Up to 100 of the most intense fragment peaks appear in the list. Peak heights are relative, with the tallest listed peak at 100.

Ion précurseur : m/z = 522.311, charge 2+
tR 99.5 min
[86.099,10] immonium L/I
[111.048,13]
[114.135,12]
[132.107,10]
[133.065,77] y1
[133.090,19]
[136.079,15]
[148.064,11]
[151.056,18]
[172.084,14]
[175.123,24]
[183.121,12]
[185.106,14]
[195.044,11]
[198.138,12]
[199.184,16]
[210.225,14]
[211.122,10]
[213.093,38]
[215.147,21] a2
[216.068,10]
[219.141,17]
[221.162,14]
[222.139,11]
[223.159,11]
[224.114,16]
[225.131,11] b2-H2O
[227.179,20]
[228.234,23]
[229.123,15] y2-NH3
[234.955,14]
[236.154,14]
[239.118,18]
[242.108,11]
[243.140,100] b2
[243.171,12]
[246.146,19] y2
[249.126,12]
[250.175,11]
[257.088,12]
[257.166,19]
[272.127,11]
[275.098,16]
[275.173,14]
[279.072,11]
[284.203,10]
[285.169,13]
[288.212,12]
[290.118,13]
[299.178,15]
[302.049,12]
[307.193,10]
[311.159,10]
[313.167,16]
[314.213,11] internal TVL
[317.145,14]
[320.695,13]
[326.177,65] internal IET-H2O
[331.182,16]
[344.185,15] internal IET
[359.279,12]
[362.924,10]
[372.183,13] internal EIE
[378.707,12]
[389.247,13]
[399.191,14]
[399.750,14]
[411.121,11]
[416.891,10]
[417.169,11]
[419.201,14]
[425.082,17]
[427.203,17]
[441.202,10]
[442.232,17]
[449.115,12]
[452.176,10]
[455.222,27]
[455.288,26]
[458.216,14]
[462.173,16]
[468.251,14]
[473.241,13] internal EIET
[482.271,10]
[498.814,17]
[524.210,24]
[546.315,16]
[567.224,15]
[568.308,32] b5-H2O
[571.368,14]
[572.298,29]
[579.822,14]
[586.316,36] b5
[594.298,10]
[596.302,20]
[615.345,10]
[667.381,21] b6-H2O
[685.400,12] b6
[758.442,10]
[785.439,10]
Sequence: IEIETVLIN
Chance of being right: 99%
Modified residues: none
Elemental formula: C47H82N10O16
Calculated monoisotopic mass: 1042.5910 Da
Explained intensity: 28%

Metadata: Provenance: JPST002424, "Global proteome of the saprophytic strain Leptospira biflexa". Recorded for this sample: organism: Leptospira biflexa; strain: serovar Patoc strain Patoc 1 (Paris); fraction: gel section 9. Protease: trypsin. Spectra from Q Exactive.